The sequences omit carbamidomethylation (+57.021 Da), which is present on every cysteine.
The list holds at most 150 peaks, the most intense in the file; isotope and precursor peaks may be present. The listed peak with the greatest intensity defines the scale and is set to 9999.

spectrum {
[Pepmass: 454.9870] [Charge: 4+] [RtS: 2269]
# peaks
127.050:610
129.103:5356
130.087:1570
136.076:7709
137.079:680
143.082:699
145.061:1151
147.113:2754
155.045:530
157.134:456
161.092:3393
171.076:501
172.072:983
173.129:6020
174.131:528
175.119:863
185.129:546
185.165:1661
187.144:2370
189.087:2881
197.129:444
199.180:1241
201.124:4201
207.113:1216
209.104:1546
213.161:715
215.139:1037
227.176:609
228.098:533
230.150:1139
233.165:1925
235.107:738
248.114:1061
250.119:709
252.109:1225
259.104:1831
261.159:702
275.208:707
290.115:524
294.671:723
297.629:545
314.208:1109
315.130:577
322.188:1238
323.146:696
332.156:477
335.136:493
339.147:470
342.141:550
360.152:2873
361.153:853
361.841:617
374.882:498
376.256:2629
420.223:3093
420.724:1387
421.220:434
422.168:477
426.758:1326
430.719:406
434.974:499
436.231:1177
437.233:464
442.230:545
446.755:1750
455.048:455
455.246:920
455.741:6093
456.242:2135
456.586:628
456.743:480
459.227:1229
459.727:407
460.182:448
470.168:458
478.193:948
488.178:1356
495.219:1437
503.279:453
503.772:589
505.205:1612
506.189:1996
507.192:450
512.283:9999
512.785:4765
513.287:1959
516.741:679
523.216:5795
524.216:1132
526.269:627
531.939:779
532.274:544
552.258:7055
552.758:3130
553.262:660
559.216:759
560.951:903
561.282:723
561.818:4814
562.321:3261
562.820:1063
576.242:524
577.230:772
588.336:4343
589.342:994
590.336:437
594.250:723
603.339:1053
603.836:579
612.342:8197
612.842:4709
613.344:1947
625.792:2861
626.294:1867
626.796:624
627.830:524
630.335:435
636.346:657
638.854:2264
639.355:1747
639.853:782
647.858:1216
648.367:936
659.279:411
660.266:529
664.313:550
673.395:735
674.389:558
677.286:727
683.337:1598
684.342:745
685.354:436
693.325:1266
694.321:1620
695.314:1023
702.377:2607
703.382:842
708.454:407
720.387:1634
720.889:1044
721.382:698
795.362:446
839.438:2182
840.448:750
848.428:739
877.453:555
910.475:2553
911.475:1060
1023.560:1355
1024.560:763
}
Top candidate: TSGNYATVIAHNPDTKK
ID confidence: 0.99
Competing matches: none
Modified residues: none
Molecular formula: C78H125N23O27
Explained intensity: 69%
Observed mass: 1815.919 Da
Order not shown by the fragments: T1-S2, G3-N4, P13-D14
Fragment ions: {"127.050": "int(SG-H2O)", "129.103": "y1-H2O", "130.087": "y1-NH3", "136.076": "imm(Y)", "137.079": "imm(Y) iso1", "145.061": "int(SG)", "147.113": "y1", "157.134": "int(IA-CO)", "161.092": "a2", "171.076": "b2-H2O", "172.072": "int(GN)", "173.129": "int(TV-CO)", "174.131": "int(TV-CO) iso1", "185.129": "int(IA)", "185.165": "int(VI-CO)", "189.087": "b2", "201.124": "int(TV)", "207.113": "int(YA-CO)", "209.104": "int(AH)", "213.161": "int(VI)", "228.098": "b3-H2O", "230.150": "int(TK)", "235.107": "int(YA)", "252.109": "int(HN)", "259.104": "int(SGN)", "275.208": "y2", "294.671": "y5++", "314.208": "int(TVI)", "322.188": "int(IAH)", "323.146": "int(AHN)", "332.156": "a4", "335.136": "int(GNY)", "342.141": "b4-H2O", "360.152": "b4", "361.153": "b4 iso1", "374.882": "y10+++", "376.256": "y3", "420.223": "y7++", "420.724": "y7++ iso1", "422.168": "int(SGNY)", "436.231": "int(IAHN)", "437.233": "int(IAHN) iso1", "442.230": "int(PDTK)", "495.219": "a5", "503.279": "y9-H2O++", "503.772": "y9-NH3++", "505.205": "b5-H2O", "506.189": "b5-NH3", "507.192": "b5-NH3 iso1", "512.283": "y9++", "512.785": "y9++ iso1", "513.287": "y9++ iso2", "523.216": "b5", "524.216": "b5 iso1", "561.818": "y10++", "562.321": "y10++ iso1", "562.820": "y10++ iso2", "576.242": "b6-H2O", "577.230": "b6-NH3", "588.336": "y5", "589.342": "y5 iso1", "594.250": "b6", "603.339": "y11-H2O++", "603.836": "y11-H2O++ iso1", "612.342": "y11++", "612.842": "y11++ iso1", "613.344": "y11++ iso2", "638.854": "y12-H2O++", "639.355": "y12-H2O++ iso1", "639.853": "y12-H2O++ iso2", "647.858": "y12++", "677.286": "b7-H2O", "685.354": "y6-NH3", "702.377": "y6", "703.382": "y6 iso1", "720.387": "y13-H2O++", "720.889": "y13-H2O++ iso1", "839.438": "y7", "840.448": "y7 iso1", "910.475": "y8", "911.475": "y8 iso1", "1023.560": "y9", "1024.560": "y9 iso1"}

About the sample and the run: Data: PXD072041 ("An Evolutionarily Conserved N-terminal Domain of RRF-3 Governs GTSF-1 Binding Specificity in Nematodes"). The study covers Caenorhabditis briggsae and Pristionchus pacificus. Recorded for this sample: material: whole animals (gravid adults); genotype: wild type; treatment: IgG control (rabbit IgG); time: adult; extract: immunoprecipitation. Enzyme: trypsin. Spectra were recorded on Q Exactive Plus using HCD fragmentation.